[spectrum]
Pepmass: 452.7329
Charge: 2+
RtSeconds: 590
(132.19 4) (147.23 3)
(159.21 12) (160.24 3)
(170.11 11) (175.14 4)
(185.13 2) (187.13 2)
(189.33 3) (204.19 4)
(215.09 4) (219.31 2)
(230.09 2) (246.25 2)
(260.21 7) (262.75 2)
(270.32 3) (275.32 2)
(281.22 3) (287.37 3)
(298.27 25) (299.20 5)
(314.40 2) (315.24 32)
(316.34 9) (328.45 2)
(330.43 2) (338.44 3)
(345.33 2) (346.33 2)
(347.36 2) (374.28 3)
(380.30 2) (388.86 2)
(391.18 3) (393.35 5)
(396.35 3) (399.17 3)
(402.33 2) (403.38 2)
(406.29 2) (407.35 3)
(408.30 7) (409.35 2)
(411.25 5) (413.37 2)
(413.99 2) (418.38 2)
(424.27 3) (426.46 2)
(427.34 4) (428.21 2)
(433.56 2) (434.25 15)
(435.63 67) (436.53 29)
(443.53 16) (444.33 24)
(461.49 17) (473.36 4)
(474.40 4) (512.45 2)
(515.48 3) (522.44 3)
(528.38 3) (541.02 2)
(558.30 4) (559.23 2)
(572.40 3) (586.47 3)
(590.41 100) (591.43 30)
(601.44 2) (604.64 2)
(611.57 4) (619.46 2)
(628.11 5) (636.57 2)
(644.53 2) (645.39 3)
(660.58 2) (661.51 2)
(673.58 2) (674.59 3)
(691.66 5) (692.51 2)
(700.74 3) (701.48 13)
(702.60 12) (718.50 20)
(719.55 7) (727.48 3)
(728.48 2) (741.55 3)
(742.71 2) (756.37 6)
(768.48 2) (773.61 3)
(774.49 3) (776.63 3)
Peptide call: WQESNLK
ID confidence: 0.99
Next best: none in contention
Modifications: none; Molecular formula: C40H61N11O13; Precursor error: +6.9 ppm; Explained intensity: 43%; Stretches of unproven order: none
Peak assignments:
* 147.23 = y(1)
* 260.21 = y(2)
* 298.27 = b(2)-NH3
* 315.24 = b(2)
* 374.28 = y(3)
* 427.34 = b(3)-NH3
* 444.33 = b(3)
* 461.49 = y(4)
* 572.40 = y(5)-H2O
* 590.41 = y(5)
* 591.43 = y(5) isotope
* 645.39 = b(5)
* 701.48 = y(6)-NH3
* 718.50 = y(6)
* 719.55 = y(6) isotope

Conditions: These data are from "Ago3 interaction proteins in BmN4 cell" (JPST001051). The sample was taken from Bombyx mori. The study looks for proteins that co-immunoprecipitate with the PIWI protein Ago3 in silkworm BmN4 cells, to find a Vasa-like helicase acting in piRNA ping-pong amplification. Lysates prepared with or without 1 mM EDTA were immunoprecipitated with anti-Ago3 antibody and the bound proteins were identified by mass spectrometry. Sample details: strain: BmN4; material: cell lysate; extract: anti-Ago3 immunoprecipitate. The enzyme used for digestion was trypsin. Acquisition details: instrument LTQ Orbitrap Velos, fragmentation CID. Low-resolution MS/MS; allow 0.5 m/z on fragment masses.